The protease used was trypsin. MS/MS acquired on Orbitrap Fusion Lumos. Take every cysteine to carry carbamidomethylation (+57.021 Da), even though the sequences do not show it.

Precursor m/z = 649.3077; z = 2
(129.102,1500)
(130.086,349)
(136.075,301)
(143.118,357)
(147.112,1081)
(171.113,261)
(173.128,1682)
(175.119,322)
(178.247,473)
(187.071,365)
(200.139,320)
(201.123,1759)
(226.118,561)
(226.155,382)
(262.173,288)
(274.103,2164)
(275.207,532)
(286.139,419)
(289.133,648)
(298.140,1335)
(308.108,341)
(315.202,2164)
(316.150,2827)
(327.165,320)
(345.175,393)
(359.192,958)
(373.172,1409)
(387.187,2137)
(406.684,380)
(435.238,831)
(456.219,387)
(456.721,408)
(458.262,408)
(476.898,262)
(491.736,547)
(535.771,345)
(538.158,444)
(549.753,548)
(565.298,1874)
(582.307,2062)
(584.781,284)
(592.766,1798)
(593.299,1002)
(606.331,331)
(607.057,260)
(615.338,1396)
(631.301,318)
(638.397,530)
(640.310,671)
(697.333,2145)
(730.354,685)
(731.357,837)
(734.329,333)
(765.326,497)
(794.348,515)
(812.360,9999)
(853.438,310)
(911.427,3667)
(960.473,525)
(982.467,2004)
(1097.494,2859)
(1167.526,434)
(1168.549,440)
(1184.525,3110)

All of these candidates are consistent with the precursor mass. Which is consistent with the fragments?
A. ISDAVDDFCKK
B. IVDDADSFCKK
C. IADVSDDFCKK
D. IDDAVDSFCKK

A: ISDAVDDFCKK. Tally of matched b and y ions: 17 for A, 6 for B, 9 for C and 6 for D.

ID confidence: 99%
Annotated peaks: 129.102 is y1-H2O; 130.086 is y1-NH3; 143.118 is internal AV-CO; 147.112 is y1; 171.113 is internal AV; 173.128 is a2; 187.071 is internal DA; 201.123 is b2; 274.103 is internal SDA; 275.207 is y2; 286.139 is internal DAV; 289.133 is internal CK; 298.140 is b3-H2O; 308.108 is internal FC; 316.150 is b3; 359.192 is a4; 373.172 is internal SDAV; 387.187 is b4; 406.684 is y6++; 435.238 is y3; 456.219 is y7++; 456.721 is y7++ isotope; 491.736 is y8++; 538.158 is internal DDFC; 582.307 is y4; 592.766 is y10++; 697.333 is y5; 794.348 is y6-H2O; 812.360 is y6; 911.427 is y7; 982.467 is y8; 1097.494 is y9; 1184.525 is y10